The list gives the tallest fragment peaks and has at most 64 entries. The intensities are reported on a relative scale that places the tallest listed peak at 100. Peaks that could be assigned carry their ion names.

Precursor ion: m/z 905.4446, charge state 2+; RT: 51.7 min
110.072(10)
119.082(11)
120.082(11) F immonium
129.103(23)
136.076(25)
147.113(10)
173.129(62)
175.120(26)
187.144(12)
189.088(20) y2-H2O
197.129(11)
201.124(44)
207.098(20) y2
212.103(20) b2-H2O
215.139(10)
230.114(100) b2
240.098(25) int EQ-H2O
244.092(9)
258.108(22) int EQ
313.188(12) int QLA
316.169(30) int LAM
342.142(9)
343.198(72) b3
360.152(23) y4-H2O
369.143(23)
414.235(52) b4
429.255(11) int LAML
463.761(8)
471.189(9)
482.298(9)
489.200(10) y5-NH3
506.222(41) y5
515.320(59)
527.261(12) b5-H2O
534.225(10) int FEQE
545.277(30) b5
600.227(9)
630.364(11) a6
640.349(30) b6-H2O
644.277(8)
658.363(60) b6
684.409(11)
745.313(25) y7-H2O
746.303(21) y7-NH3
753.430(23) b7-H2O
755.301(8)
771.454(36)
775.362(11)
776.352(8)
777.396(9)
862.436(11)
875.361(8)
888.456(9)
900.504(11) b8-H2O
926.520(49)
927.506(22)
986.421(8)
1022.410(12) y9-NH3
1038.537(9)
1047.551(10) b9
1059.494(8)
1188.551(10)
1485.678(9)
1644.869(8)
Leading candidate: TQLAMLLFEQEQGNST (prob. 0.90)
Molecular formula: C77H124N20O28S
Precursor error: +7.3 ppm
Explained intensity: 54%
Backbone bonds with an ion: 8 of 15
Precursor neutral mass: 1808.875 Da
Residues whose order the peaks leave open: T1-Q2, L7-E9, Q10-E11, Q12-N14, S15-T16

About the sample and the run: Source organism: Homo sapiens. Precursors were fragmented using HCD.